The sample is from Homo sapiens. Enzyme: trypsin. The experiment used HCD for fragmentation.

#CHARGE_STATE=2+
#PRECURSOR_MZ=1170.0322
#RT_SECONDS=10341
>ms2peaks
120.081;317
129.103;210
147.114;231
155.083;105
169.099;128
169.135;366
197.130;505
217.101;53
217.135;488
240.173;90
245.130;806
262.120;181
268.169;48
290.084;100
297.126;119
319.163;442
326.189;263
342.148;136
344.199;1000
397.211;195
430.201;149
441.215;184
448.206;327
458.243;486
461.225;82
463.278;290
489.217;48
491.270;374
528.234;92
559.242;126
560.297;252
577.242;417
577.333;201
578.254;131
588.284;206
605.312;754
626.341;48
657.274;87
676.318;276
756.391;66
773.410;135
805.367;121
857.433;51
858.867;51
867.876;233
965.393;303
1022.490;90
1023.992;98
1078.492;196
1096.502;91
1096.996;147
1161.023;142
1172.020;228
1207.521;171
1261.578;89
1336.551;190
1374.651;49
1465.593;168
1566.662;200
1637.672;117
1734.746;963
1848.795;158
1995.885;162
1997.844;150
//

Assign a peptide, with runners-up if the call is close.
1) FPVFNPATEEELC[Carbamidomethyl]Q[Deamidated]VEEGDK 0.99

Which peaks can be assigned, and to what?
120.08 → imm. F
129.10 → y1-H2O
147.11 → y1
169.10 → int. PA
169.14 → int. PV-CO
197.13 → int. PV
217.14 → a2
245.13 → b2
262.12 → int. FN
290.08 → int. C[Carbamidomethyl]Q[Deamidated]
319.16 → y3
326.19 → b3-H2O
344.20 → b3
430.20 → y4-H2O
448.21 → y4
458.24 → int. PVFN
491.27 → b4
528.23 → int. PATEE
559.24 → y5-H2O
577.24 → y5
588.28 → b5-NH3
605.31 → b5
657.27 → int. PATEEE
676.32 → y6
773.41 → b7
805.37 → y7
857.43 → b8-NH3
858.87 → y15-H2O^2
867.88 → y15^2
965.39 → y8
1078.49 → y9
1096.50 → y19^2
1097.00 → y19^2 isotope
1161.02 → precursor-H2O^2
1207.52 → y10
1261.58 → b11
1336.55 → y11
1374.65 → b12
1465.59 → y12
1566.66 → y13
1637.67 → y14
1734.75 → y15
1848.80 → y16
1995.89 → y17

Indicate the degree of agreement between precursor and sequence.
Error +8.0 ppm vs. calculated m/z 1170.0228.

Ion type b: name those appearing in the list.
b2, b3, b4, b5, b7, b11 and b12.

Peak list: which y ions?
y1, y3, y4, y5, y6, y7, y8, y9, y10, y11, y12, y13, y14, y15, y16, y17 and y19.